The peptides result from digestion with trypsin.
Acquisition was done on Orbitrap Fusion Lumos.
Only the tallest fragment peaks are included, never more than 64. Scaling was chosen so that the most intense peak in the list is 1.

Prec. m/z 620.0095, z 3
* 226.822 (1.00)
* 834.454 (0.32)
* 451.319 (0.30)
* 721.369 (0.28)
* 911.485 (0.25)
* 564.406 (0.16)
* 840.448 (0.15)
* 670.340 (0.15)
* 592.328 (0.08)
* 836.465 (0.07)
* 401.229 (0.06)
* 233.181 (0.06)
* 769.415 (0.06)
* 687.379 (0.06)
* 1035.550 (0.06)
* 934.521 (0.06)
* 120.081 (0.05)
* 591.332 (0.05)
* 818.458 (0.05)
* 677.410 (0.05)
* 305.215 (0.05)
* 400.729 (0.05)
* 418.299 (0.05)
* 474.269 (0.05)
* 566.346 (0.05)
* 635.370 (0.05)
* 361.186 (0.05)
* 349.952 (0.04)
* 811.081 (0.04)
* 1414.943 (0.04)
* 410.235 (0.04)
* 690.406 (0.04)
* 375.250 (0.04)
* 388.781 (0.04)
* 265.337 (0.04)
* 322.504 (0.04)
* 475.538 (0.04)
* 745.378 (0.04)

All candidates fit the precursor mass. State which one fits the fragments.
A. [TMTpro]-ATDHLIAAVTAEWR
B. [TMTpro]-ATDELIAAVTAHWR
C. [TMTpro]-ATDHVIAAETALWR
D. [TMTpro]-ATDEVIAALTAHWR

Choice B ([TMTpro]-ATDELIAAVTAHWR). The b and y ion matches total 1 for A, 7 for B, 1 for C and 3 for D.

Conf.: near certain
Interpreted peaks:
mz,ion
305.215,tag ion
592.328,b3+
670.340,y5+
721.369,b4+
769.415,y6+
834.454,b5+
840.448,y7+
911.485,y8+